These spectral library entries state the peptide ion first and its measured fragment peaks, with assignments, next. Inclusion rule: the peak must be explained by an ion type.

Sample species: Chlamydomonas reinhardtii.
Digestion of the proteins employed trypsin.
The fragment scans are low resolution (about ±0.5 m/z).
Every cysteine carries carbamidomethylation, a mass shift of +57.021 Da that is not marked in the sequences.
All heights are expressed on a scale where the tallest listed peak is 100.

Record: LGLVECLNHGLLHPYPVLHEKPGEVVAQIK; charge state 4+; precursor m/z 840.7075
peak 284.24 / 6 [b3+]
peak 635.69 / 11 [y17+++]
peak 681.36 / 15 [y18+++]
peak 729.12 / 43 [b13++]
peak 765.04 / 32 [b20+++]
peak 807.66 / 94 [b21+++]
peak 821.44 / 13 [y22+++]
peak 822.43 / 18 [y15++]
peak 859.45 / 18 [b15++ or y23+++]
peak 897.20 / 20 [y24+++]
peak 901.99 / 9 [b24+++]
peak 940.61 / 74 [y9+]
peak 941.61 / 41 [y9+ 13C]
peak 950.60 / 69 [y25+++]
peak 952.82 / 95 [y17++]
peak 991.81 / 9 [b27+++]
peak 993.57 / 100 [y26+++]
peak 1013.92 / 19 [b18++]
peak 1019.61 / 7 [b9-NH3+]
peak 1021.33 / 8 [y18++]
peak 1026.60 / 46 [y27+++]
peak 1068.72 / 13 [y10+]
peak 1069.64 / 7 [y10+ 13C]
peak 1073.07 / 12 [b19-H2O++]
peak 1077.82 / 9 [y19++]
peak 1082.39 / 12 [b19++]
peak 1083.12 / 12 [y29+++]
peak 1146.57 / 6 [b20++]
peak 1210.97 / 8 [b21++]
peak 1319.76 / 14 [b12+]
peak 1320.84 / 8 [b12+ 13C]
Probability: 99%

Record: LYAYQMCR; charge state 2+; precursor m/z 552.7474
peak 249.18 / 38 [a2+]
peak 277.10 / 30 [b2+]
peak 335.16 / 8 [y2+]
peak 348.23 / 17 [b3+]
peak 414.73 / 10 [y6++]
peak 466.13 / 23 [y3+]
peak 543.62 / 47 [prec-H2O++]
peak 594.28 / 25 [y4+]
peak 639.39 / 8 [b5+]
peak 757.34 / 40 [y5+]
peak 758.38 / 13 [y5+ 13C]
peak 828.39 / 100 [y6+]
peak 829.37 / 38 [y6+ 13C]
Probability: 99%

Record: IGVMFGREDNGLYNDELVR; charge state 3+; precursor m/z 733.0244
peak 587.37 / 11 [b6-H2O+]
peak 588.90 / 34 [b11++]
peak 631.47 / 55 [y5+]
peak 632.34 / 15 [y5+ 13C]
peak 645.65 / 40 [b12++ or y11-H2O++]
peak 695.68 / 51 [y18+++]
peak 745.43 / 50 [y6+]
peak 746.46 / 25 [y6+ 13C]
peak 761.47 / 11 [b7+]
peak 825.66 / 39 [y14++]
peak 899.19 / 72 [y15++]
peak 908.51 / 100 [y7+]
peak 909.53 / 40 [y7+ 13C]
peak 964.74 / 58 [y16++]
peak 1021.59 / 14 [y8+]
peak 1042.94 / 38 [y18++]
Probability: 99%